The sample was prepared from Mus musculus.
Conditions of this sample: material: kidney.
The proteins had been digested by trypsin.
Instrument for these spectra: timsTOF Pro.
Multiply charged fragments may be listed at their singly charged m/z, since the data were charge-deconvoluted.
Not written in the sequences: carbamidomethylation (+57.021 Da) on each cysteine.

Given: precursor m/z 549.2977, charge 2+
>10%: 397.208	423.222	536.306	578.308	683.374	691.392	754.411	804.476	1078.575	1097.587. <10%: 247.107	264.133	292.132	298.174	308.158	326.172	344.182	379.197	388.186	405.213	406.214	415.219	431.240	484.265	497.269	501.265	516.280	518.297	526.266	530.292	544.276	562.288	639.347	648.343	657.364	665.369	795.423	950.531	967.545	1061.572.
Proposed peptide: EK[+86.0368]AFLFEK
Probability correct: 90%
Alternatives: nothing close
PTMs: hydroxyisobutyrylation on K2 | Elemental formula: C53H80N10O15 | Calculated monoisotopic mass: 1096.5805 Da | Precursor mass error: +0.4 ppm | Explained intensity: 47% | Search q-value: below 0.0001 | Taxon: Mus musculus | Measured neutral mass: 1096.581 Da | Order taken from the database: E1-K2, F6-K8
Assignments:
| m/z | ion |
|---|---|
| 754.411 | y(6) |
| 1097.587 | prec |
| 683.374 | y(5) |
| 536.306 | y(4) |
| 423.222 | y(3) |
| 397.208 | b(3)-H2O |
| 544.276 | b(4)-H2O |
| 326.172 | b(2)-H2O |
| 657.364 | b(5)-H2O |
| 415.219 | b(3) |
| 518.297 | y(4)-H2O |
| 344.182 | b(2) |
| 950.531 | y(7)-H2O |
| 562.288 | b(4) |
| 405.213 | y(3)-H2O |
| 665.369 | y(5)-H2O |